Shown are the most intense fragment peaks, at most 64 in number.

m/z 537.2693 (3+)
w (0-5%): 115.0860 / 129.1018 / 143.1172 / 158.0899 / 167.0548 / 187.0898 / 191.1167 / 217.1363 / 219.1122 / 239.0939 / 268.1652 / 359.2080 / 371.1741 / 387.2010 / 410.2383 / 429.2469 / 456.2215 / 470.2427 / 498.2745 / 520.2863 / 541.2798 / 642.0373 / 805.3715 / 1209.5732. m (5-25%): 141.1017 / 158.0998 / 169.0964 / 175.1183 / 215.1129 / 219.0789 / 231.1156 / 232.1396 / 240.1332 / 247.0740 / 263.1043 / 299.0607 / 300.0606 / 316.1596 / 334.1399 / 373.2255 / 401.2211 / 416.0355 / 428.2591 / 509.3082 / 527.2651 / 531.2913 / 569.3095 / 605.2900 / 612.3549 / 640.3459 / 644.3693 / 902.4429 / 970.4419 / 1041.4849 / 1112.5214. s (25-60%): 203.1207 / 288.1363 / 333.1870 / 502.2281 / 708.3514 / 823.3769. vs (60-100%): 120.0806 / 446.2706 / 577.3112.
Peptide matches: {"MVGLPAAFDMMLTGR": "99%"}
Modifications: none | Calculated monoisotopic mass: 1608.7826 Da | Error: +2.1 ppm | Bond coverage: 13 of 14 | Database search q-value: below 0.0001 | Protein match: Trifunctional enzyme subunit alpha, mitochondrial (HADHA, A0A8C0RD03) | Species: Canis lupus | Stretches of unproven order: M1-V2
Explained peaks:
  120.08 immonium F
  141.10 int(PA-CO)
  158.09 y1-NH3
  169.10 int(PA)
  175.12 y1
  191.12 int(AF-CO)
  203.12 a2
  215.11 y2-NH3
  219.08 int(DM-CO)
  219.11 int(AF)
  231.12 b2
  232.14 y2
  240.13 int(PAA)
  247.07 int(DM)
  263.10 int(FD)
  268.17 int(GLP)
  288.14 b3
  316.16 y3-NH3
  333.19 y3
  334.14 int(AFD)
  373.23 a4
  387.20 int(PAAF)
  401.22 b4
  428.26 y4-H2O
  429.25 y4-NH3
  446.27 y4
  498.27 b5
  502.23 int(PAAFD)
  569.31 b6
  577.31 y5
  605.29 y11²⁺
  612.35 a7
  640.35 b7
  708.35 y6
  805.37 y7-H2O
  823.38 y7
  902.44 b9
  970.44 y8
  1041.48 y9
  1112.52 y10
  1209.57 y11

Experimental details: The biological material was derived from Canis lupus lupus. Experimental condition: material: periodontal ligament stem cells. The digest was prepared with trypsin. Measurements were performed with Q Exactive as the instrument.